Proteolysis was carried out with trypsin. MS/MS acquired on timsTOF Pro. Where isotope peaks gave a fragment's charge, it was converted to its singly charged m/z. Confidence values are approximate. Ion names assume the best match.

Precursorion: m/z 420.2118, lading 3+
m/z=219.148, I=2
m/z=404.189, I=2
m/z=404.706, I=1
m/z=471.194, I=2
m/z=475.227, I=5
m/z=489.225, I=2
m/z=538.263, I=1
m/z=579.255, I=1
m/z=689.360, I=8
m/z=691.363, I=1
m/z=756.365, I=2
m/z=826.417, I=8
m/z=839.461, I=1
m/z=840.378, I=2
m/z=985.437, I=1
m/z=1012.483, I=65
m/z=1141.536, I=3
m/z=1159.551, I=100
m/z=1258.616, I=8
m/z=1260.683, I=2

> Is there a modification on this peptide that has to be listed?
Yes, modified as follows: hydroxyisobutyrylation on K6.

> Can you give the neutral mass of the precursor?
It comes to 1257.614 Da, via (m/z − 1.00728) × 3.

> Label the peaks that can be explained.
y3+ 404.189, y4+ 475.227, y5+ 689.360, y6+ 826.417, y8+ 1012.483, y9+ 1159.551, y6-H2O++ 404.706, y9-H2O+ 1141.536, a2+ 219.148, p+ 1258.616, internal-GEHK[+86.0368] 538.263

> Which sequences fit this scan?
VFGEHK[+86.0368]ANDR (90%)

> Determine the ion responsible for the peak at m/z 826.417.
The annotation at m/z 826.417 is y6+, which stands for the last 6 residues (HKANDR), charge 1+.

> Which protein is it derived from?
Methylmalonyl-CoA mutase, mitochondrial (Mmut, P16332), residues 570 to 579.